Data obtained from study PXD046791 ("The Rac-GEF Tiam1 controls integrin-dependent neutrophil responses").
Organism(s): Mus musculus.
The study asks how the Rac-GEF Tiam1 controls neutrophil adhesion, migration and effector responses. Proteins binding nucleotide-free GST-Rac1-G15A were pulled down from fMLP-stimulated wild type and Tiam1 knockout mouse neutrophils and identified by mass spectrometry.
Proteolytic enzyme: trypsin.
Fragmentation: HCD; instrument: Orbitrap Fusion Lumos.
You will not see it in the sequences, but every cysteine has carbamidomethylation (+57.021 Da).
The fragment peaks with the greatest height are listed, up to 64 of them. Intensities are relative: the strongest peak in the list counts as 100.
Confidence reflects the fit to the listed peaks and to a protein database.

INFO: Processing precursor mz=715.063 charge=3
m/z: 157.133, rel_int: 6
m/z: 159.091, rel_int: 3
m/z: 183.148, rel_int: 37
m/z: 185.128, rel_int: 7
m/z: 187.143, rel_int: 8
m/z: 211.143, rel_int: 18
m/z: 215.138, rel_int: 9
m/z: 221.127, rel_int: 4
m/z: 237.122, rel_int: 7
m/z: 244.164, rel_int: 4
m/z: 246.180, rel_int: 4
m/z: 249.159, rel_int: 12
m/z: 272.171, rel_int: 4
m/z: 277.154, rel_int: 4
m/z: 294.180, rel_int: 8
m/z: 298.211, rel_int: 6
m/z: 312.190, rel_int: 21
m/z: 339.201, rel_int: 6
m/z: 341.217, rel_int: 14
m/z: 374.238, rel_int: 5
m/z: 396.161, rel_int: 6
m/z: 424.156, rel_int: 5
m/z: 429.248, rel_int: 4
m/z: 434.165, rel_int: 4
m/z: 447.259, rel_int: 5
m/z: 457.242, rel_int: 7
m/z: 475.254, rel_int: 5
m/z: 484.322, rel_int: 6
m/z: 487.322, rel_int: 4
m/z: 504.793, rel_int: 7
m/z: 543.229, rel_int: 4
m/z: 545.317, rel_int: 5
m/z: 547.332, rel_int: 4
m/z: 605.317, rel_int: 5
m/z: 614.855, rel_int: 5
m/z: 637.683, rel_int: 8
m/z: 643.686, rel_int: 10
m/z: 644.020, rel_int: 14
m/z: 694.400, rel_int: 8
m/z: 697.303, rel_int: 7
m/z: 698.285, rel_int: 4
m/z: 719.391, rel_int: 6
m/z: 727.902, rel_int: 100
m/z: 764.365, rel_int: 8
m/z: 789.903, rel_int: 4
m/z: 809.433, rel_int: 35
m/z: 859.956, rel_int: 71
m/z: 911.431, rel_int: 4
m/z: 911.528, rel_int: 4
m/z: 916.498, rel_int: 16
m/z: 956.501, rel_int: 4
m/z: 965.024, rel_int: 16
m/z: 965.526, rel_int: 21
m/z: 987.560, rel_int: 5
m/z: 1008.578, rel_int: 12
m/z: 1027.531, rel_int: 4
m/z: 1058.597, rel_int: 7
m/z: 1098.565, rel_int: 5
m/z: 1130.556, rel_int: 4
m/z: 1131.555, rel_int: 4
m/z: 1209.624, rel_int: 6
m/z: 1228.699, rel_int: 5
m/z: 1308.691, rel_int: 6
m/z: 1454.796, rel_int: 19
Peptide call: no confident match